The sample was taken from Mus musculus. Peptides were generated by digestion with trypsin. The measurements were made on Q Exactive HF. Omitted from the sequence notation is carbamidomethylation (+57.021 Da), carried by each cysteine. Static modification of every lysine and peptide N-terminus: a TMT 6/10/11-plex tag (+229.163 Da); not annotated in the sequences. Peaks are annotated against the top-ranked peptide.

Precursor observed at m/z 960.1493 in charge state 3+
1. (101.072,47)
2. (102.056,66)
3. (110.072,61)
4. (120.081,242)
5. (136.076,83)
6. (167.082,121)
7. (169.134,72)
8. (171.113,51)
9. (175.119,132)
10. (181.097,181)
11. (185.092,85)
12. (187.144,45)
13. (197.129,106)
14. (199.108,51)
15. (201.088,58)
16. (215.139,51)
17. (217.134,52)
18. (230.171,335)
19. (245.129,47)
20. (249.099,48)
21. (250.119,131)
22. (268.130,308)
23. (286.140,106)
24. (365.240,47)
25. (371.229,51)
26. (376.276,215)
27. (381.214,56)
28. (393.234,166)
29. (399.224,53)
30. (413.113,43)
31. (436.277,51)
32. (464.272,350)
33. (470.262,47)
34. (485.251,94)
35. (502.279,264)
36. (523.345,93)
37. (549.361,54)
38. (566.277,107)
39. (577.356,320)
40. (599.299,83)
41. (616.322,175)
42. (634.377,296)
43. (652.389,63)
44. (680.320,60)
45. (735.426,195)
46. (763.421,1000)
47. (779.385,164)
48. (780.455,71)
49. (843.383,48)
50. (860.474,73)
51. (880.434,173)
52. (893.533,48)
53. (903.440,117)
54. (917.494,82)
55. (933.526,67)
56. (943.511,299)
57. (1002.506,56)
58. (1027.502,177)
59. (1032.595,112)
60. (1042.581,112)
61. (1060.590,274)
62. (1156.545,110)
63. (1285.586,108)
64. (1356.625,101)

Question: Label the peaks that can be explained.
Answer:
175.119  y(1) +R
566.277  y(4) +PFM(ox)
680.320  y(5) +N
843.383  y(6) +Y
393.234  b(1) +Y
464.272  b(2) +A
577.356  b(3) +I
634.377  b(4) +G
763.421  b(5) +E
860.474  b(6) +P
1060.590  b(8) +TV
502.279  y(4)-CH4SO
616.322  y(5)-CH4SO
779.385  y(6)-CH4SO
880.434  y(7)-CH4SO
1027.502  y(8)-CH4SO
1156.545  y(9)-CH4SO
1285.586  y(10)-CH4SO
1356.625  y(11)-CH4SO
943.511  b(7)-H2O
1042.581  b(8)-H2O
365.240  a(1)
436.277  a(2)
549.361  a(3)
735.426  a(5)
1032.595  a(8)
167.082  int PS-H2O
169.134  int VP-CO
171.113  int IG
181.097  int PT-H2O
185.092  int PS
187.144  int TL-CO
197.129  int VP
199.108  int PT
201.088  int AE
215.139  int TL
217.134  int PF-CO
245.129  int PF
268.130  int PST-H2O
286.140  int PST
399.224  int PSTL
470.262  int PSTLA
102.056  imm(E)
120.081  imm(F)
136.076  imm(Y)
230.171  tag ion

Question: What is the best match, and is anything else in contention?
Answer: YAIGEPTVPSTLAEEFTYNPFM(ox)R, probability 0.99

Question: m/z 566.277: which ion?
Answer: At m/z 566.277 the ion is y(4), which denotes the last 4 residues (PFMR), charge 1+.

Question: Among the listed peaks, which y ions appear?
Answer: y1, y4, y5 and y6.